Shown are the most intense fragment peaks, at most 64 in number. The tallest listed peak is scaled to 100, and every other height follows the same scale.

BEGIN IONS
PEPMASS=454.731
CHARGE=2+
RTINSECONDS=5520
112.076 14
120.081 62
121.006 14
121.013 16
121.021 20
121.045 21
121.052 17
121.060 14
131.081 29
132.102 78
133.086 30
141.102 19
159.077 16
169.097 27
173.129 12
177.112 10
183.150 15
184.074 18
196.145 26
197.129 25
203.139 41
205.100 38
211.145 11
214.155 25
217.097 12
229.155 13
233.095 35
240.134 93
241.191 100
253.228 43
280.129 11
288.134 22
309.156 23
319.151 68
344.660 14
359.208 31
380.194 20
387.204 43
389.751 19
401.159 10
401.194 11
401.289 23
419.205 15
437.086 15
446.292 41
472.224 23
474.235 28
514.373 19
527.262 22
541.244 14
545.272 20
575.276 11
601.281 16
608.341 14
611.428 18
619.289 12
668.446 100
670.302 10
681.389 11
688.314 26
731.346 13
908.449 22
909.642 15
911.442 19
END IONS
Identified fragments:
m/z 132.102: y1 +L
m/z 203.139: y2 +A
m/z 233.095: b2 +MT
m/z 472.224: b5 +PAA
m/z 619.289: b6 +F
m/z 601.281: b6-H2O
m/z 688.314: b7-H2O
m/z 205.100: a2
m/z 908.449: parent
m/z 120.081: immonium F
Peptide candidates:
1. MTPAAFSAL (99%)
Mods: none
Elemental formula: C41H65N9O12S
Calculated monoisotopic mass: 907.4473 Da
Matched intensity: 21%
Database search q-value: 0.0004
From protein: Villin-1 (VIL1, P09327)
Protein positions: 804-812
Organism: Homo sapiens
Order taken from the database: M1-T2, P3-A5

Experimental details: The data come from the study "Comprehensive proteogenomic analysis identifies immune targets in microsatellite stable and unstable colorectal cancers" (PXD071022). The sample was prepared from Homo sapiens. Recorded for this sample: material: primary tumor tissue (colon); clinical group: colorectal adenocarcinoma; extract: HLA class I peptides (W6/32 immunoprecipitation). Note that the peptides were measured with no protease digestion. Acquired on Orbitrap Ascend.